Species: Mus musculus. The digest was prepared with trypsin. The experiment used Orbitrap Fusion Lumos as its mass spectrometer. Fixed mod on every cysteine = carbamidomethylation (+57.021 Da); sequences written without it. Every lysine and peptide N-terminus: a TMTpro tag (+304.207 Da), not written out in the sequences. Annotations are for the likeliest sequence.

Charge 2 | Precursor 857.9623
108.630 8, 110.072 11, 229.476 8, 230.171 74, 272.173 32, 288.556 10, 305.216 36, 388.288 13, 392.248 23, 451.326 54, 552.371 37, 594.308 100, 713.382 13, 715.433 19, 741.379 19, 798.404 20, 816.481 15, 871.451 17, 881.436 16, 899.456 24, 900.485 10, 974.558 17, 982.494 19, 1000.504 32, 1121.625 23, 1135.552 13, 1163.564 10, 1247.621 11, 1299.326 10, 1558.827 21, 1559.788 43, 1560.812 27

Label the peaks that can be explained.
* 305.216 = intact tag
* 392.248 = b1
* 451.326 = y1
* 552.371 = y2
* 594.308 = b3
* 713.382 = a4
* 715.433 = y3
* 741.379 = b4
* 798.404 = b5
* 816.481 = y4
* 871.451 = a6
* 881.436 = b6-H2O
* 899.456 = b6
* 974.558 = y6
* 982.494 = b7-H2O
* 1000.504 = b7
* 1121.625 = y7
* 1163.564 = b8

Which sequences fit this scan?
- SSDFGTTYTK (confident, 99%)

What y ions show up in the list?
y1, y2, y3, y4, y6 and y7.

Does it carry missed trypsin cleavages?
None were missed.

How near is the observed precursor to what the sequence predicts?
Against the calculated m/z of 857.9608, the error is +1.7 ppm.